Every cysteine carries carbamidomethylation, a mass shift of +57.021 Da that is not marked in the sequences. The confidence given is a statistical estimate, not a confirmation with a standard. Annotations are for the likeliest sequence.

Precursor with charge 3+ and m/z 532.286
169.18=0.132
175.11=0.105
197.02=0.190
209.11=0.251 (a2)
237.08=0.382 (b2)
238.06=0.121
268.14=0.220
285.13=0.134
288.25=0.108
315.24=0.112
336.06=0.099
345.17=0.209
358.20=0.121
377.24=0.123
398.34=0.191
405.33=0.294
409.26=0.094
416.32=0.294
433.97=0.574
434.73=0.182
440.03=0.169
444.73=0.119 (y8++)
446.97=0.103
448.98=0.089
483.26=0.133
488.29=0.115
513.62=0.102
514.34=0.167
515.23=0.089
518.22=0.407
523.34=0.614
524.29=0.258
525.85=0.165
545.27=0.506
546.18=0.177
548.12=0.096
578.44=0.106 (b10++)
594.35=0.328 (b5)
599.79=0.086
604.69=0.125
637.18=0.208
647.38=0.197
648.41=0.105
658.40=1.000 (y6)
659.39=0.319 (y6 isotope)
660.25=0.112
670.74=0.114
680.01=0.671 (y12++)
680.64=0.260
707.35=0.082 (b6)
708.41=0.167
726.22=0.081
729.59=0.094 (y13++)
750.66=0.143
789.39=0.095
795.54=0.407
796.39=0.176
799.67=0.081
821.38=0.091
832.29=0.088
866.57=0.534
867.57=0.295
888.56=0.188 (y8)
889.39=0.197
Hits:
- HVPIFITEAM[Oxidation]VGHK	0.99
PTMs: oxidation on M10
Elemental formula: C73H115N19O19S
Monoisotopic mass: 1593.8337 Da
Intensity explained: 26%
Bond coverage: 6 of 13
From protein: Small ribosomal subunit protein uS19 (rpsS, U1GDL4)
Location: 57-70

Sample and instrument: The sample was obtained from Cutibacterium granulosum DSM 20700. Peptides were produced with trypsin as the protease. MS/MS on Orbitrap Fusion Lumos, fragmentation by CID. Fragments were measured at unit resolution, so match them within 0.5 m/z.